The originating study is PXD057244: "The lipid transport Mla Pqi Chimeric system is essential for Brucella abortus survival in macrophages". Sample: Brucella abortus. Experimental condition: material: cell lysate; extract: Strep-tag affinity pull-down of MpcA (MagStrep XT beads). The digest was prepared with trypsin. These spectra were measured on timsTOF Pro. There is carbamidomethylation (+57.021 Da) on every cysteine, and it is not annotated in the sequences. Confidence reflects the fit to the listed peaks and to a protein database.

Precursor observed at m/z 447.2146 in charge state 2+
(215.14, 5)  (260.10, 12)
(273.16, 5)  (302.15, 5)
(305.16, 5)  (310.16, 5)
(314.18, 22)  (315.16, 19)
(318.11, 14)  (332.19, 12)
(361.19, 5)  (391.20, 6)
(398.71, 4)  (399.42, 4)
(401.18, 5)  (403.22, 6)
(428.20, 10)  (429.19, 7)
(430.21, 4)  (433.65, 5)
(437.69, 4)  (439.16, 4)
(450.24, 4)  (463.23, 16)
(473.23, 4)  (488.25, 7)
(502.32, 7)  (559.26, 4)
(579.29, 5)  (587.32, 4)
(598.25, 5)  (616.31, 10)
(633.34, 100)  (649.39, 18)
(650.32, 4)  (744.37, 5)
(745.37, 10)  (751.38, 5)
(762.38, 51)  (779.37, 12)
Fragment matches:
y3 +QGK: 332.19
y4 +M: 463.23
y6 +GL: 633.34
y7 +E: 762.38
b3 +MEG: 318.11
y3-H2O: 314.18
y3-NH3: 315.16
y6-NH3: 616.31
y7-H2O: 744.37
int. GLM: 302.15
int. GLMQ: 430.21
Best match: MEGLMQGK
Confidence: confident, 99%
Mods: none | Formula: C36H64N10O12S2 | Calculated mass: 892.4147 Da | Precursor error: -0.0 ppm | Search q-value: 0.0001 | Protein's organism: Brucella abortus | Residues the ladder does not order: Q6-K8